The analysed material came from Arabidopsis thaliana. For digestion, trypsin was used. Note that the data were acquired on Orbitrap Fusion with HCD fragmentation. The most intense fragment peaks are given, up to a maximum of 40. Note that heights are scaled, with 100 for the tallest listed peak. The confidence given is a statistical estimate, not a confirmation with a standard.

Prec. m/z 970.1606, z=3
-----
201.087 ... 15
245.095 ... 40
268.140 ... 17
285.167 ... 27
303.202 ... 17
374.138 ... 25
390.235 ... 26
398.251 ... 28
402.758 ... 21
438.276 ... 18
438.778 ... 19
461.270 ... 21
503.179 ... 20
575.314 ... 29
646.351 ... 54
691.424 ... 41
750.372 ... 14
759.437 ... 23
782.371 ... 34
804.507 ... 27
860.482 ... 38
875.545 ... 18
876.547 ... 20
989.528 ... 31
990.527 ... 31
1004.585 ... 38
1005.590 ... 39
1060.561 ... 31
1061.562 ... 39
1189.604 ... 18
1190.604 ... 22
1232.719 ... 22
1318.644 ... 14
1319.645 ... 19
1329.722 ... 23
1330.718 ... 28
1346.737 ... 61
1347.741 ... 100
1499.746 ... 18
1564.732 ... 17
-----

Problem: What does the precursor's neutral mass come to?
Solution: 2907.460 Da; that is (m/z − 1.00728) times 3.

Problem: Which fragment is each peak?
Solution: 1347.741: b12 13C, 1346.737: b12, 646.351: y7, 691.424: b6, 245.095: PM(+15.99) internal, 1061.562: y11 13C, 1005.590: b9 13C, 1004.585: b9, 860.482: y9, 990.527: y10 13C, 1060.561: y11, 989.528: y10, 575.314: y6, 1330.718: b12-17 13C, 398.251: b3, 804.507: b7, 285.167: b2, 390.235: y4, 374.138: PM(+15.99)E internal, 759.437: y8, 1329.722: b12-17, 1190.604: y12 13C, 461.270: y5, 402.758: b7^2, 503.179: PM(+15.99)EE internal, 876.547: b8 13C, 1319.645: y13 13C, 438.778: b8^2 13C, 875.545: b8, 1189.604: y12, 438.276: b8^2, 268.140: b2-17, 303.202: y3, 201.087: AE internal, 1318.644: y13

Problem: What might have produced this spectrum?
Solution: QRIPPVLAELNDPM(+15.99)EEAETIANASGVK (0.99)

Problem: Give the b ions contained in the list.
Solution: b2, b3, b6, b7, b8, b9 and b12.

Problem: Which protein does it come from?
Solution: DEAD-box ATP-dependent RNA helicase 35 (RH35, Q9LU46), residues 522 to 548; number of other genes with the same peptide: 3.